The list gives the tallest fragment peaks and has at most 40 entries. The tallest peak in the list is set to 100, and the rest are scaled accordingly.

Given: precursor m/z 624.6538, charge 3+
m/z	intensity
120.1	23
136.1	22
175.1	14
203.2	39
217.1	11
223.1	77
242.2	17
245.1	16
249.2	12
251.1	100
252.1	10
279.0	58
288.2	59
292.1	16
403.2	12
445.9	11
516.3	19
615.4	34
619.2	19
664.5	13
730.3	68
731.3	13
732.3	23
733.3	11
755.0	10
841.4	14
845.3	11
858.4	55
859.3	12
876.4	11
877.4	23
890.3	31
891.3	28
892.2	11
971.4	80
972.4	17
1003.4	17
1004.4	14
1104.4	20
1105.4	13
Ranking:
1) SYLYQITSAILFC[+57.0215]HR	99%
Modifications: carbamidomethylation on C13; Cleavages seen: 8 of 14; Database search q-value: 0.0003; Protein: Cyclin-dependent kinase 1 (Cdk1, P23572); Residues: 107-121
Peaks accounted for: 251.1 [b(2)] | 223.1 [a(2)] | 732.3 [y(5)] | 120.1 [immonium F] | 136.1 [immonium Y] | 1104.4 [y(9)] | 619.2 [y(4)] | 1003.4 [y(8)] | 175.1 [y(1)] | 664.5 [y(11)-H2O²⁺] | 1105.4 [y(9) 13C] | 733.3 [y(5) 13C] | 845.3 [y(6)] | 755.0 [y(12)²⁺]

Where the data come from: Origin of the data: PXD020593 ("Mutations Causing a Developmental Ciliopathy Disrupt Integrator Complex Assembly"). The study covers Drosophila melanogaster and Homo sapiens. Proteins were cut into peptides with trypsin. For these measurements the instrument was Orbitrap Fusion. MS2 resolution: low (0.5 m/z tolerance).